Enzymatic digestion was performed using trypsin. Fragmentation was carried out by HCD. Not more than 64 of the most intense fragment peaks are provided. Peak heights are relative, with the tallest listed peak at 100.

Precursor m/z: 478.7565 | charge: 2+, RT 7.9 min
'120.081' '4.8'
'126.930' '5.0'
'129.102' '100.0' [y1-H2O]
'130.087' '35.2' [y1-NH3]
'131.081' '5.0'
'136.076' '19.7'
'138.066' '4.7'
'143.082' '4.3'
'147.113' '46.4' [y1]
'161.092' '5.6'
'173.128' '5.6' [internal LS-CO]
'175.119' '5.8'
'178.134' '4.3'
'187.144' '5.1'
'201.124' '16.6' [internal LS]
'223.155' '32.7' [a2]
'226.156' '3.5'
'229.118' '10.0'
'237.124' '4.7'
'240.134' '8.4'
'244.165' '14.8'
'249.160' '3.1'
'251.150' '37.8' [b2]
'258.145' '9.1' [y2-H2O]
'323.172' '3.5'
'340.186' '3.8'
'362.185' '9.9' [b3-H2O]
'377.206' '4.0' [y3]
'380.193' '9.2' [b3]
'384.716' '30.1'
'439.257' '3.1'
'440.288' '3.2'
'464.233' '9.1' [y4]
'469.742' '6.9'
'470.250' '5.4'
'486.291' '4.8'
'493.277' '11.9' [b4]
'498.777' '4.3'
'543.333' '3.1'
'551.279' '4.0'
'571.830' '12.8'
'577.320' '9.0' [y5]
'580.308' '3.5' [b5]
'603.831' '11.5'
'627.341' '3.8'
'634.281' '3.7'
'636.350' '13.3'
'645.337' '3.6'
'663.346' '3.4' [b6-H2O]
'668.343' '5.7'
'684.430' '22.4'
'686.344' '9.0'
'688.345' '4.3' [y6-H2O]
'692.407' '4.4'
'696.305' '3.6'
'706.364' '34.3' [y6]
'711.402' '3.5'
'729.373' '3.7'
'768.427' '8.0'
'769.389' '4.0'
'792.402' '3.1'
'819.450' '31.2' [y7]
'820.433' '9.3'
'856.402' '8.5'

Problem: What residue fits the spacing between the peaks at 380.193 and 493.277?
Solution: The two peaks differ by 113.084; this matches leucine or isoleucine (L/I), residue mass 113.084.

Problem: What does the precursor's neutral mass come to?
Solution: In daltons, 955.498, from (m/z − 1.00728) × 2.

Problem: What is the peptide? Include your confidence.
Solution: HLELSTEK
Confidence: 0.99

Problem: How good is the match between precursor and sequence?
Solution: The m/z calculates to 478.7560, so the error is +1.0 ppm.

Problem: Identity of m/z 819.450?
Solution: m/z 819.450 corresponds to y7, i.e. the last 7 residues (LELSTEK), charge 1+.